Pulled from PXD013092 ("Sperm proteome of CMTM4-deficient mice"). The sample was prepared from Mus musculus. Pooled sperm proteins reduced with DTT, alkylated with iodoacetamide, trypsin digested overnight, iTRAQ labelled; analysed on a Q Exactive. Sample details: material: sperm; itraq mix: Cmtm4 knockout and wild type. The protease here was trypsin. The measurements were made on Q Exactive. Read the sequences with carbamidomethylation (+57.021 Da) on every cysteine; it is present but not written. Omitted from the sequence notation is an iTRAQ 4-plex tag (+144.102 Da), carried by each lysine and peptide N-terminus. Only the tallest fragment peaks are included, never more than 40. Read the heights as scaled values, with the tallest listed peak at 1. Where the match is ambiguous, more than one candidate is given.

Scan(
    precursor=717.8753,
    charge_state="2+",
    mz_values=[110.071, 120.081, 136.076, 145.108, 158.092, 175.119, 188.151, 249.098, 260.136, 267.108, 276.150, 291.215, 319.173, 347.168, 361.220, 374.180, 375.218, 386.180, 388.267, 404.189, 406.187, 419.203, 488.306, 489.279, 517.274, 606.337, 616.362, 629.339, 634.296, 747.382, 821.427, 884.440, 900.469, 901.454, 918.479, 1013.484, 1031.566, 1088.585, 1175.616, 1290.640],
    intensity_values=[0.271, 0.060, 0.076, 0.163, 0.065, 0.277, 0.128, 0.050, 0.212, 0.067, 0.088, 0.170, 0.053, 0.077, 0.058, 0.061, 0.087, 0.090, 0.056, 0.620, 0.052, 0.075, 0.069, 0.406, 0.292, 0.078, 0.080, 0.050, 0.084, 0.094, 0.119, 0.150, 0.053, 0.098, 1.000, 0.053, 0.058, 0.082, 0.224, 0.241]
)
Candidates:
  DSGLPSQGLNFR, firm
Formula: C59[13C]3H99N18[15N]O20 | Intensity explained: 67% | Observed mass: 1433.736 Da
Marked peaks: 120.081: imm. F; 145.108: whole tag; 158.092: y1-NH3+; 175.119: y1+; 260.136: b1+; 319.173: a2+; 347.168: b2+; 386.180: b3-H2O+; 404.189: b3+; 419.203: y3-NH3+; 489.279: a4+; 517.274: b4+; 606.337: y5+; 821.427: y7+; 900.469: y8-H2O+; 901.454: y8-NH3+; 918.479: y8+; 1031.566: y9+; 1088.585: y10+; 1175.616: y11+